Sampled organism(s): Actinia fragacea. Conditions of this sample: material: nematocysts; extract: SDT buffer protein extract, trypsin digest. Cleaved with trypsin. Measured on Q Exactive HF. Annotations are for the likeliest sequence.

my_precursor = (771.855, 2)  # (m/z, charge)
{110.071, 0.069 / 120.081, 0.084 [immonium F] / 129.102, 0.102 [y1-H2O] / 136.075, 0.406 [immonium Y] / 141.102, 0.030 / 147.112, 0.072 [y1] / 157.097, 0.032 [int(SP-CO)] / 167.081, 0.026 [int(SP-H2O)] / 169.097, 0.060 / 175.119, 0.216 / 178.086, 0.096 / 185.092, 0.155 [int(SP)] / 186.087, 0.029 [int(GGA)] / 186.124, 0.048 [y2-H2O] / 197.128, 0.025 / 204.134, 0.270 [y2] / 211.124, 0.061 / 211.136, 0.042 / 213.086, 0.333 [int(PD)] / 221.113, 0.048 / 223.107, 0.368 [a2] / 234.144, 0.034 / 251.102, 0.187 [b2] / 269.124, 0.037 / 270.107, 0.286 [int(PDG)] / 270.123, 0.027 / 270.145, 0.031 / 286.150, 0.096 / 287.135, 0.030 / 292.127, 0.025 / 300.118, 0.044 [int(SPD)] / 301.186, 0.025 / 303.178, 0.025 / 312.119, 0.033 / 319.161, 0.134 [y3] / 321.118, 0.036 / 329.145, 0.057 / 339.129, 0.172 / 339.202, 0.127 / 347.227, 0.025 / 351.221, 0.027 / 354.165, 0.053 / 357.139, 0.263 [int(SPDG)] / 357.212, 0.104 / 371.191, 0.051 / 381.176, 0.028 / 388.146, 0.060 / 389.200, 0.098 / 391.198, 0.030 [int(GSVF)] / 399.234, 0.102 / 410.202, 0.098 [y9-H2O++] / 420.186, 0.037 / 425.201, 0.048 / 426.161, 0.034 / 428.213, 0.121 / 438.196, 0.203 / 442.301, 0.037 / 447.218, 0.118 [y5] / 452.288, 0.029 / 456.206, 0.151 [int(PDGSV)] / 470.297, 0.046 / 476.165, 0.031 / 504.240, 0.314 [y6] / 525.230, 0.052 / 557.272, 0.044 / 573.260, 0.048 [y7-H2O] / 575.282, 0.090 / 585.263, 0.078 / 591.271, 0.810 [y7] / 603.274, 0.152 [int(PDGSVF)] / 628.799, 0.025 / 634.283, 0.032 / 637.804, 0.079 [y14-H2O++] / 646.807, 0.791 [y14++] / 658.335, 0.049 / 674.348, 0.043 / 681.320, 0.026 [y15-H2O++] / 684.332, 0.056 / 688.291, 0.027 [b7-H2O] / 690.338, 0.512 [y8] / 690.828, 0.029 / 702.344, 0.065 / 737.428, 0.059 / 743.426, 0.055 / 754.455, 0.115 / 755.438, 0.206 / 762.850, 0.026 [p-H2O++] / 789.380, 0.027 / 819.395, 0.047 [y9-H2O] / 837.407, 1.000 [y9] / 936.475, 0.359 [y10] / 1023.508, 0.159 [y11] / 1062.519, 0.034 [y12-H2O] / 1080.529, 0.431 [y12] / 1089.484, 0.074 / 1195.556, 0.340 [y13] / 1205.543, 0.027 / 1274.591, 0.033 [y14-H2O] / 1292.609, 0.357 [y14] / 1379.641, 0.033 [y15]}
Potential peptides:
  YSPDGSVFVSGGADGK	99%
Mods: none
Molecular formula: C67H99N17O25
Theoretical neutral mass: 1541.6998 Da
Bonds covered: 14 of 15
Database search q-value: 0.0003
Protein match: Actin-interacting protein 1 (LOC116298675, A0A6P8ICY5)
Protein positions: 197-212
Order not shown by the fragments: G12-A13